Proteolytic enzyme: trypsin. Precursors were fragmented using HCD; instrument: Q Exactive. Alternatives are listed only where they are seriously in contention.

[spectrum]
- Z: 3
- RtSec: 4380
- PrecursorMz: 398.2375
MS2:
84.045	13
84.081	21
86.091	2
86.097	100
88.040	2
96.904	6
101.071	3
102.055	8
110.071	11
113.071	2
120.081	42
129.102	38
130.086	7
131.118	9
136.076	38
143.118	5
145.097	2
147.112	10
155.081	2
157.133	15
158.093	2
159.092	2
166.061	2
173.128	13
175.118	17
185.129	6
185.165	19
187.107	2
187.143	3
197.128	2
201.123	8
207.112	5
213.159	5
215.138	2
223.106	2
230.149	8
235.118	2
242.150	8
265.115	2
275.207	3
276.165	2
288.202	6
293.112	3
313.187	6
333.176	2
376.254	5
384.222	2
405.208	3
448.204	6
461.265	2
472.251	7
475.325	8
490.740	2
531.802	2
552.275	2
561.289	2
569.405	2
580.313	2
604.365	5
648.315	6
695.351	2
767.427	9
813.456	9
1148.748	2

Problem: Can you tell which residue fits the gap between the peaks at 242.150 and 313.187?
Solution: Gap of 71.037 observed, consistent with residue mass 71.037 for alanine (A).

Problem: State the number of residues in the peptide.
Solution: Peptide length = 10 residues.

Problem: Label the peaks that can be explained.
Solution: 147.11 y1 | 275.21 y2 | 376.25 y3 | 475.33 y4 | 604.37 y5 | 767.43 y6 | 384.22 y6^2 | 242.15 b2 | 313.19 b3 | 129.10 y1-18 | 130.09 y1-17 | 84.05 E-18 immonium | 84.08 K-17 immonium | 86.10 L/I immonium | 101.07 Q immonium | 102.06 E immonium | 136.08 Y immonium

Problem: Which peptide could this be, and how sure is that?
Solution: LQALYEVTKK
Match confidence: 0.99

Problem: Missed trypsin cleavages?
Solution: After K9; 1 in total.

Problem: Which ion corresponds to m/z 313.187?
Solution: The annotation at m/z 313.187 is b3, which stands for the first 3 residues (LQA), charge 1+.